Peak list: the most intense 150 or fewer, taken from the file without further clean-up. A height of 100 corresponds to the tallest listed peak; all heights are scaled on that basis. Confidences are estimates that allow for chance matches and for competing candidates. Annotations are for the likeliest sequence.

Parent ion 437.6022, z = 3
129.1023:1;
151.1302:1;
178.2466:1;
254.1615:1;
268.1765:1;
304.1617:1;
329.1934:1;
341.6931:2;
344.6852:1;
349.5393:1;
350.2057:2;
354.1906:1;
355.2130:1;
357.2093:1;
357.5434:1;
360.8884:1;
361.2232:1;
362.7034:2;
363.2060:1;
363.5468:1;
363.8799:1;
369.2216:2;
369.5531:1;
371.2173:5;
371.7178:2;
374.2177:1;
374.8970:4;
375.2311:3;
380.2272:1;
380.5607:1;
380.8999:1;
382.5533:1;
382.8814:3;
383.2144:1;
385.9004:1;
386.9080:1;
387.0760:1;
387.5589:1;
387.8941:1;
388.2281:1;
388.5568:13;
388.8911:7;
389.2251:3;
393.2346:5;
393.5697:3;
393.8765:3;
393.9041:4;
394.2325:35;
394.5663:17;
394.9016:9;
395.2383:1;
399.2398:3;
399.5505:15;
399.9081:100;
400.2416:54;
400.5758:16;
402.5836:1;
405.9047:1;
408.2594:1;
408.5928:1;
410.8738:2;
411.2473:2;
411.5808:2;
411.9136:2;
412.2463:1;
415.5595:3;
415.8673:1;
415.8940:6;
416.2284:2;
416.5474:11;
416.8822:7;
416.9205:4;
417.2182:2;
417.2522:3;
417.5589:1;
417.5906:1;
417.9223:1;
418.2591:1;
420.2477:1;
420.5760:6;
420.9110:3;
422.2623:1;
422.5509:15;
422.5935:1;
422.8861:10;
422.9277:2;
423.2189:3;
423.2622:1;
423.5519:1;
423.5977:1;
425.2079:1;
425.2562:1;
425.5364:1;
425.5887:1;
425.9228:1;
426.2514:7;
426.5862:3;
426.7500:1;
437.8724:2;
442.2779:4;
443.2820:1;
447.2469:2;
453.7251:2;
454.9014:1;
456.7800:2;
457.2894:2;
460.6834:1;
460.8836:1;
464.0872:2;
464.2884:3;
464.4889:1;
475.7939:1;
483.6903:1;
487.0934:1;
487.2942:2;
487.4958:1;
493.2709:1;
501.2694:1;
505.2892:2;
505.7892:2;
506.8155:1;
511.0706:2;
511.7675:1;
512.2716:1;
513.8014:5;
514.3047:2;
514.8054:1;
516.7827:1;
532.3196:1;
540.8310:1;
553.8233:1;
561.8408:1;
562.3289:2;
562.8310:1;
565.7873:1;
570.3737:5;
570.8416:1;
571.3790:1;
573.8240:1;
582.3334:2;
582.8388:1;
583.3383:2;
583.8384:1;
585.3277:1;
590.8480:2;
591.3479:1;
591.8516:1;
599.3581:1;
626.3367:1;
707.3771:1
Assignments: 442.2779 (y4), 570.3737 (y5 +K), 456.7800 (y7 2+ +WR), 513.8014 (y8 2+ +N), 394.9016 (y9 3+ +R), 585.3277 (b4), 371.2173 (b5 2+ +R), 561.8408 (b8 2+ +KPR), 505.2892 (y8-NH3 2+), 583.3383 (y9-NH3 2+), 268.1765 (b2-NH3), 362.7034 (b5-NH3 2+), 363.2060 (b5-NH3 2+ isotope), 371.7178 (b5 2+ isotope), 395.2383 (y9 3+ isotope), 443.2820 (y4 isotope), 505.7892 (y8-NH3 2+ isotope), 514.3047 (y8 2+ isotope), 514.8054 (y8 2+ 2nd isotope), 571.3790 (y5 isotope), 583.8384 (y9-NH3 2+ isotope)
Proposed peptides:
1. KRNWRKPRGI [90%]
Modifications: none
Calculated monoisotopic mass: 1309.7844 Da
Precursor error: +0.3 ppm
Bonds covered: 7 of 9
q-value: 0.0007
From protein: Large ribosomal subunit protein eL32 (RPL32, P62910)
Protein positions: 32-41
Taxon: Homo sapiens
Observed mass: 1309.785 Da
Residues whose order the peaks leave open: P7-R8, G9-I10

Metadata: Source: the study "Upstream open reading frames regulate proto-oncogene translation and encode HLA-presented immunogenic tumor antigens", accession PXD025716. The origin of the sample is Homo sapiens. Experimental condition: material: CD34-enriched hematopoietic progenitor cells from mobilized blood; clinical group: benign (no hematological malignancy); extract: HLA class I peptides (W6/32 immunoaffinity); method: nano-LC-MS/MS, Orbitrap Fusion Lumos, CID, positive. Protease: none. Fragmentation | CID.